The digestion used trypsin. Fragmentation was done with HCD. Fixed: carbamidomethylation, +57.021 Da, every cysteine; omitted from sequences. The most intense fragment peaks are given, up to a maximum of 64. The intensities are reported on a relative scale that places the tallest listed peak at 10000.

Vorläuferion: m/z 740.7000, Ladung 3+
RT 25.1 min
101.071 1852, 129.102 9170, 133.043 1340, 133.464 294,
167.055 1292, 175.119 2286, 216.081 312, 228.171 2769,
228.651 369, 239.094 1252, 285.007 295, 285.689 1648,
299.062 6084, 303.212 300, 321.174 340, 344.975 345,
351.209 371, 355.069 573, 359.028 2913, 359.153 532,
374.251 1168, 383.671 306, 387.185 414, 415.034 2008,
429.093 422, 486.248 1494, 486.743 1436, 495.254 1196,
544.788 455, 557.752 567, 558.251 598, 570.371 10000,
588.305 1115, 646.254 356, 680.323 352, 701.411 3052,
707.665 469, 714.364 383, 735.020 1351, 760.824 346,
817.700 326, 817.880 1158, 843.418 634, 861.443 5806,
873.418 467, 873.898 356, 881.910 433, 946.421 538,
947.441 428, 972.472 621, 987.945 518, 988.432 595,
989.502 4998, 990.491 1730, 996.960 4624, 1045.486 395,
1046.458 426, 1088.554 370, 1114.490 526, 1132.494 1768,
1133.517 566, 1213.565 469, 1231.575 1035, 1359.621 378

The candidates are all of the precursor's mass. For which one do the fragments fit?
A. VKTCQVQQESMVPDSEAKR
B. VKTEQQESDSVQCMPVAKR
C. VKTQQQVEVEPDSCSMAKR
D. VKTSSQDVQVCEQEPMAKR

B (VKTEQQESDSVQCMPVAKR). Looking at matched b and y ions, we get 7 for A, 20 for B, 6 for C and 6 for D.

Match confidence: high
Peaks accounted for:
m/z 175.119: y1
m/z 303.212: y2
m/z 374.251: y3
m/z 570.371: y5
m/z 285.689: y5^2+
m/z 701.411: y6
m/z 351.209: y6^2+
m/z 861.443: y7
m/z 989.502: y8
m/z 495.254: y8^2+
m/z 544.788: y9^2+
m/z 588.305: y10^2+
m/z 817.880: y14^2+
m/z 881.910: y15^2+
m/z 996.960: y17^2+
m/z 228.171: b2
m/z 843.418: b7
m/z 1045.486: b9
m/z 1231.575: b11
m/z 680.323: b12^2+
m/z 228.651: y4-NH3^2+
m/z 972.472: y8-NH3
m/z 486.743: y8-NH3^2+
m/z 987.945: y17-H2O^2+
m/z 1114.490: b10-H2O
m/z 557.752: b10-H2O^2+
m/z 558.251: b10-NH3^2+
m/z 1213.565: b11-H2O
m/z 735.020: precursor-NH3^3+
m/z 359.153: int. TEQ
m/z 101.071: Imm-Q
m/z 133.043: Imm-C(cam)